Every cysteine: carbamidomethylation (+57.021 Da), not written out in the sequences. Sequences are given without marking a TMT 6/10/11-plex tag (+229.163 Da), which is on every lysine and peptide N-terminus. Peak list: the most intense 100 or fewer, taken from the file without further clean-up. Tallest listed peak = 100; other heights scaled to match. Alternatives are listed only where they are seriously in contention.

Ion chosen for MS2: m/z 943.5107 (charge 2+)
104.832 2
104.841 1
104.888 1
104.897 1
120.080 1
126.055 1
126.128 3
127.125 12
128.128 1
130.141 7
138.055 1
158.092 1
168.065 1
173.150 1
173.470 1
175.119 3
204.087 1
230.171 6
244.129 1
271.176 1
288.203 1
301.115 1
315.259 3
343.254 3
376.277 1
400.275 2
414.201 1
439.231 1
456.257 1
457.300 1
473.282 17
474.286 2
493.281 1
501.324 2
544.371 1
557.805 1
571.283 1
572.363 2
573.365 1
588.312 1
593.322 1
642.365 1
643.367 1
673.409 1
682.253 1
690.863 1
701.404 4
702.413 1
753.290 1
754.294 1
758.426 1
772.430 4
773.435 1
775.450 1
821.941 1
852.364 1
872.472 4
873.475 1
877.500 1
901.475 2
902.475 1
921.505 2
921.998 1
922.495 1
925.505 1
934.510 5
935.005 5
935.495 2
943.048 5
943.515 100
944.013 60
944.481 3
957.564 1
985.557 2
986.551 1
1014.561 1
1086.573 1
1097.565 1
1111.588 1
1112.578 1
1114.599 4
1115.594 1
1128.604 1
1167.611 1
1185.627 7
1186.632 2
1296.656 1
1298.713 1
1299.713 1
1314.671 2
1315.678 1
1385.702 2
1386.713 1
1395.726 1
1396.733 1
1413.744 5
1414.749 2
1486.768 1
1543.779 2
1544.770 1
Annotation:
mz,ion
175.119,y1+
288.203,y2+
473.282,y4+
588.312,y5+
772.430,y7+
901.475,y8+
1014.561,y9+
1128.604,y10+
593.322,y11++
1314.671,y12+
1385.702,y13+
1486.768,y14+
1543.779,y15+
343.254,b1+
400.275,b2+
501.324,b3+
572.363,b4+
701.404,b5+
758.426,b6+
872.472,b7+
985.557,b8+
1114.599,b9+
1185.627,b10+
1298.713,b11+
1413.744,b12+
158.092,y1-NH3+
271.176,y2-NH3+
456.257,y4-NH3+
571.283,y5-NH3+
1111.588,y10-NH3+
1296.656,y12-H2O+
1097.565,b9-NH3+
1167.611,b10-H2O+
1395.726,b12-H2O+
315.259,a1+
544.371,a4+
673.409,a5+
957.564,a8+
934.510,p-H2O++
943.515,p++
301.115,internal EGN
414.201,internal EGNI
230.171,whole tag
126.128,tag reporter
127.125,tag reporter
128.128,tag reporter
130.141,tag reporter
474.286,y4+ iso1
573.365,b4+ iso1
702.413,b5+ iso1
773.435,y7+ iso1
873.475,b7+ iso1
902.475,y8+ iso1
935.005,p-H2O++ iso1
944.013,p++ iso1
1115.594,b9+ iso1
1186.632,b10+ iso1
1299.713,b11+ iso1
1315.678,y12+ iso1
1386.713,y13+ iso1
1396.733,b12-H2O+ iso1
1414.749,b12+ iso1
1544.770,y15+ iso1
Match: LGTAEGNIEALDGQLR
Posterior probability: 0.99
Other candidates: none
PTMs: only the fixed ones | Molecular formula: C77[13C]4H137N22[15N]O28 | Error: -2.1 ppm | Matched intensity: 89% | Cleavages seen: 14 of 15 | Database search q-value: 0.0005 | Protein match: EF-hand domain-containing protein (CHLRE_17g718900v5, A0A2K3CQ62) | Residues: 577-592 | Stretches of unproven order: G13-Q14

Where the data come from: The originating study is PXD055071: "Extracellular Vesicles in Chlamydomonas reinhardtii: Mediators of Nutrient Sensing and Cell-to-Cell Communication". Origin (species): Chlamydomonas reinhardtii. Conditions of this sample: material: extracellular vesicles from culture medium. Protease for the digest: trypsin. Recorded with HCD fragmentation (instrument: Orbitrap Fusion).